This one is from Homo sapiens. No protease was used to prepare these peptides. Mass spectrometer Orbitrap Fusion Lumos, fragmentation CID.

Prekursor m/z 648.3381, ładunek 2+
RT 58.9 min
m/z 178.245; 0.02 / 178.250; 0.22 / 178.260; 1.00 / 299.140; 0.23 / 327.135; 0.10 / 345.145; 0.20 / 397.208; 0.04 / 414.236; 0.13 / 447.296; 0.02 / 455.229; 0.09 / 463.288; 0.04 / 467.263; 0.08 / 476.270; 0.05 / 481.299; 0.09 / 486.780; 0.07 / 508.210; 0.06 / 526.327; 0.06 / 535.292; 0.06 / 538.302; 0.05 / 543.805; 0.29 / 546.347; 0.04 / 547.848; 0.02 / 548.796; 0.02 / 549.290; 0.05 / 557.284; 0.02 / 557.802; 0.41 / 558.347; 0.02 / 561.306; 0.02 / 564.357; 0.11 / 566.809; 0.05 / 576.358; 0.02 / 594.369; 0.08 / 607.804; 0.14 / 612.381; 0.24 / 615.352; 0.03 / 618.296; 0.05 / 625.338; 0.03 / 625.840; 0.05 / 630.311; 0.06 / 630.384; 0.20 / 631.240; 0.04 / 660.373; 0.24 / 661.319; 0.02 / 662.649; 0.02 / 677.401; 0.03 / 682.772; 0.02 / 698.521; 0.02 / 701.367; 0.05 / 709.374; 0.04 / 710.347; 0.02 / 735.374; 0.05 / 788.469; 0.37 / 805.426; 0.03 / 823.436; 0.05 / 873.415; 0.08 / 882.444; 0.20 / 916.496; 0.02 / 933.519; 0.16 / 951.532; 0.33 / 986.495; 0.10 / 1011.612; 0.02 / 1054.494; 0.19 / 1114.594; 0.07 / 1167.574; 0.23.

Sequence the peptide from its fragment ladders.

Precursor record: m/z 648.3381 | charge 2+ | neutral mass 1294.662 Da.

Here is the y series, read from the C-terminus and starting from water plus a proton (19.018):
y2 345.145: +326.127 = a mass that would fit Y + Y
y3 508.210: +163.065 = Y
y5 735.374: +227.164 = a gap, perhaps K + V
y6 882.444: +147.070 = F
y8 1054.494: +172.050 = a gap, perhaps D + G
y9 1167.574: +113.080 = L/I
The whole peptide (MH+) lies 128.09 above the last y ion, matching K

b-ion series, N-terminus onward, starting at 1.007 (a proton):
b ion 414.236: +413.229 = a stretch of undetermined residues
b ion 561.306: +147.070 = F
b ion 660.373: +99.067 = V
b ion 788.469: +128.096 = K
b ion 951.532: +163.063 = Y
b ion 1114.594: +163.062 = Y
Remaining mass between the last b ion and MH+ - H2O: 163.06 = Y

Sequence with mass gaps: KL<172.050>FVKYYY. L stands for leucine or isoleucine, which have the same mass.

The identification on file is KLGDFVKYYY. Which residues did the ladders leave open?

172.050 = GD (calculated 172.048)
The peptide's calculated mass is 1294.660 Da.

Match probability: 0.99
Fragment assignments:
557.802 → b9(2+)
788.469 → b7
951.532 → b8
660.373 → b6
1167.574 → y9
882.444 → y6
345.145 → y2
1054.494 → y8
933.519 → b8-H2O
414.236 → b4
327.135 → y2-H2O
455.229 → int KYY
467.263 → b8-H2O(2+)
1114.594 → b9
508.210 → y3
618.296 → y4-H2O
735.374 → y5
549.290 → b9-NH3(2+)
538.302 → int FVKY
476.270 → b8(2+)
397.208 → b4-NH3
548.796 → b9-H2O(2+)
561.306 → b5